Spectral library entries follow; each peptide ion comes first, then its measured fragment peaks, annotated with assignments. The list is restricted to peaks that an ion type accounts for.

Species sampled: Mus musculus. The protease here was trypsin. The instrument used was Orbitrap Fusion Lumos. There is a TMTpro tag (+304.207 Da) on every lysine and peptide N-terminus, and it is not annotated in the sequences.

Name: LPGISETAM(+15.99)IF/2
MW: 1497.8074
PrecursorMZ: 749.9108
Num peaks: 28
199.071 4 SE-H2O internal
217.081 4 SE internal
219.079 6 AM(+15.99) internal
233.131 20 M(+15.99)I-CO internal
261.126 9 M(+15.99)I internal
279.170 10 y2
300.118 40 SET-H2O internal
305.213 5 whole tag
318.129 3 SET internal
320.126 6 TAM(+15.99) internal
390.303 11 a1
418.297 94 b1
426.204 5 y3
484.239 3 PGISE internal
572.371 22 b3
585.286 3 PGISET internal
657.460 9 a4
685.454 100 b4
754.476 18 b5-H2O
772.487 36 b5
883.518 19 b6-H2O
901.528 25 b6
984.566 73 b7-H2O
1002.576 23 b7
1055.602 36 b8-H2O
1073.612 15 b8
1156.650 4 b9-CH4SO
1220.645 8 b9
Chance of being right: 0.99

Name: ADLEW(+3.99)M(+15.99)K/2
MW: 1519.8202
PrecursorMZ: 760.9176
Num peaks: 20
305.214 44 whole tag
348.255 16 a1
376.250 31 b1
451.319 66 y1
491.277 100 b2
534.355 26 y2-CH4SO
598.353 13 y2
604.361 42 b3
705.408 8 a4
724.429 42 y3-CH4SO
733.404 47 b4
751.907 10 precursor-H2O 2+
752.403 24 precursor-NH3 2+
853.469 9 y4-CH4SO
895.483 13 a5
905.466 9 b5-H2O
923.475 43 b5
966.554 27 y5-CH4SO
1006.513 26 b6-CH4SO
1081.578 14 y6-CH4SO
Chance of being right: 0.90